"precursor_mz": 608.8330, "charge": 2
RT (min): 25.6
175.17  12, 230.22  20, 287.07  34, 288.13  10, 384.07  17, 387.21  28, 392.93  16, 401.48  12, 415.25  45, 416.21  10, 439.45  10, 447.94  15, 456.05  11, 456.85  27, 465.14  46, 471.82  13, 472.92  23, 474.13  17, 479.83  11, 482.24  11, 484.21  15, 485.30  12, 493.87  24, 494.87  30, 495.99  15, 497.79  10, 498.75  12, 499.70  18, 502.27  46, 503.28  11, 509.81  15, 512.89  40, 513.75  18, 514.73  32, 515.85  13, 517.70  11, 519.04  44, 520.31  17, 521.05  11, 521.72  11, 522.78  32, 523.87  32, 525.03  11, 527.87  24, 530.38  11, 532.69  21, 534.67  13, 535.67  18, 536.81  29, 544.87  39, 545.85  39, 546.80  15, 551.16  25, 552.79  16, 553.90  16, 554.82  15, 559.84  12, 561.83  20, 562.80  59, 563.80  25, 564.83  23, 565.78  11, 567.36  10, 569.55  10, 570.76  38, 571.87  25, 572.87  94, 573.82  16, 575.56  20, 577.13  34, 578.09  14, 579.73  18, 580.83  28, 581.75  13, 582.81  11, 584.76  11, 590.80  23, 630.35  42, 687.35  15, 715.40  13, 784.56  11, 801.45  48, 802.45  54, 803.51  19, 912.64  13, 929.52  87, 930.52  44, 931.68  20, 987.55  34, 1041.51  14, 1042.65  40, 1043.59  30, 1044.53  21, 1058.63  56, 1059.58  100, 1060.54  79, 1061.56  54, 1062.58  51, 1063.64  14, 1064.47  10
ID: [TMT6plex]-GQSQGNQIR
Confidence: almost certain, 99%
Calculated mass: 1215.6523 Da
Error: -0.7 ppm
Cleavages seen: 8 of 8
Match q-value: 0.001
Residues the ladder does not order: none
Explained peaks:
- 175.17: y1
- 287.07: b1
- 387.21: a2
- 415.25: b2
- 484.21: b3-H2O
- 502.27: b3
- 503.28: b3 isotope
- 530.38: y4
- 630.35: b4
- 687.35: b5
- 715.40: y6
- 801.45: b6
- 802.45: y7
- 803.51: y7 isotope
- 929.52: b7
- 930.52: y8
- 931.68: y8 isotope
- 1042.65: b8
- 1043.59: b8 isotope

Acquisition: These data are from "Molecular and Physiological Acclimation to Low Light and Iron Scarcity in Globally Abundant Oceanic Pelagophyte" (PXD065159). The sample was taken from Pelagomonas calceolata. Sample conditions: strain: CCMP1756; material: cells; medium: Aquil synthetic seawater; mixed conditions: iron replete, deplete and resupply at high and low light, day and night, plus pooled reference; fraction: 10. The sample was digested using trypsin. Which instrument and fragmentation? LTQ Orbitrap Velos and CID. Expect fragment mass errors of up to 0.5 m/z.